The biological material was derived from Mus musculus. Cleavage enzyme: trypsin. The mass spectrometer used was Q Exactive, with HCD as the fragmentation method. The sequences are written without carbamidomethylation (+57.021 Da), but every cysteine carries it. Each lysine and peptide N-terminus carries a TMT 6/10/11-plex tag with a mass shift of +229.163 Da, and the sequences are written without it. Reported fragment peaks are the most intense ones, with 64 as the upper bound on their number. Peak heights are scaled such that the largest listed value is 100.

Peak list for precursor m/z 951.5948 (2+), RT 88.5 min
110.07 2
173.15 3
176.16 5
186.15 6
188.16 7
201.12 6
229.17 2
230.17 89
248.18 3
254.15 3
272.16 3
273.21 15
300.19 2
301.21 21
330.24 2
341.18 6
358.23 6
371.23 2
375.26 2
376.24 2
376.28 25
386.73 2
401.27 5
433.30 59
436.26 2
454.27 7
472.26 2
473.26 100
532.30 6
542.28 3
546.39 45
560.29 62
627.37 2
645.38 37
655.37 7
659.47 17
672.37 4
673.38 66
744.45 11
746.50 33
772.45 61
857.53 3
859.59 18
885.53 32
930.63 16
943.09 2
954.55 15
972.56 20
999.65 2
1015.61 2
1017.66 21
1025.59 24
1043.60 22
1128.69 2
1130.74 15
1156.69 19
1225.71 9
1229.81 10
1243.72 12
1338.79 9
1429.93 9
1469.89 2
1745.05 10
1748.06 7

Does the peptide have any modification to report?
No, none.

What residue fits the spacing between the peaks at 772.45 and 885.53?
The interval measures 113.08 and matches leucine or isoleucine (L/I), residue mass 113.08.

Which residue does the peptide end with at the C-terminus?
K, that is, lysine.

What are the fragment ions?
b3	473.26
intact tag	230.17
b5	673.38
b4	560.29
b6	772.45
y2	433.30
y3	546.39
a5	645.38
y5	746.50
b7	885.53
y1	376.28
b9-H2O	1025.59
b9	1043.60
y8	1017.66
b1	301.21
b8	972.56
b10	1156.69
y6	859.59
y4	659.47
y7	930.63
b8-H2O	954.55
y9	1130.74
a1	273.21
b11	1243.72
a6	744.45
y10	1229.81
y12	1429.93
b12-H2O	1338.79
b11-H2O	1225.71
b5-H2O	655.37
int(SI)	201.12
b2	358.23
a4	532.30
b4-H2O	542.28
int(LSA)	272.16
int(LSA-H2O)	254.15
a7	857.53
a10	1128.69
y8-H2O	999.65
a2	330.24
int(VLSA)	371.23
a9	1015.61
b13	1469.89
p-NH3²⁺	943.09
int(SIV)	300.19

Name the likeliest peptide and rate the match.
AGDSIVLSAISILGK - fairly confident, 90%